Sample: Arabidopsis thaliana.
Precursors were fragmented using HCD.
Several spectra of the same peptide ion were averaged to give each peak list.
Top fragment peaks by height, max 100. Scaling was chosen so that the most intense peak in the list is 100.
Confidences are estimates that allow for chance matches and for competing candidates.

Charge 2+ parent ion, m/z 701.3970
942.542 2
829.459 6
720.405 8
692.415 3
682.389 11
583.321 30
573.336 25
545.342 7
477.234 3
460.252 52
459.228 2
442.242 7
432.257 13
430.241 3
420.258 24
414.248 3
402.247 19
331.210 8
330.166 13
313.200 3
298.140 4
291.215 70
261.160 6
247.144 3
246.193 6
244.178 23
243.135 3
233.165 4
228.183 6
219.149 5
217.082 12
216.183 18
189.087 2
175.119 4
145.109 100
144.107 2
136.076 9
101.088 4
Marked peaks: 291.215 -> y1+ | 420.258 -> y2+ | 583.321 -> y3+ | 682.389 -> y4+ | 829.459 -> y5+ | 942.542 -> y6+ | 244.178 -> b1+ | 331.210 -> b2+ | 460.252 -> b3+ | 573.336 -> b4+ | 720.405 -> b5+ | 402.247 -> y2-H2O+ | 313.200 -> b2-H2O+ | 442.242 -> b3-H2O+ | 216.183 -> a1+ | 432.257 -> a3+ | 545.342 -> a4+ | 692.415 -> a5+ | 189.087 -> internal SE-CO | 217.082 -> internal SE | 219.149 -> internal FV-CO | 233.165 -> internal LF-CO | 243.135 -> internal EL | 247.144 -> internal FV | 261.160 -> internal LF | 330.166 -> internal SEL | 477.234 -> internal SELF | 136.076 -> imm Y | 145.109 -> intact tag
Likeliest peptide: (+144.10)-VSELFVYEK(+144.10) (confidence 0.99)
Modified residues: an iTRAQ 4-plex tag on the N-terminus and an iTRAQ 4-plex tag on K9; Calculated mass: 1400.7795 Da; Explained intensity: 93%; Bonds covered: 8 of 8; Taxon: Arabidopsis thaliana; Order not fixed by the main ion series: none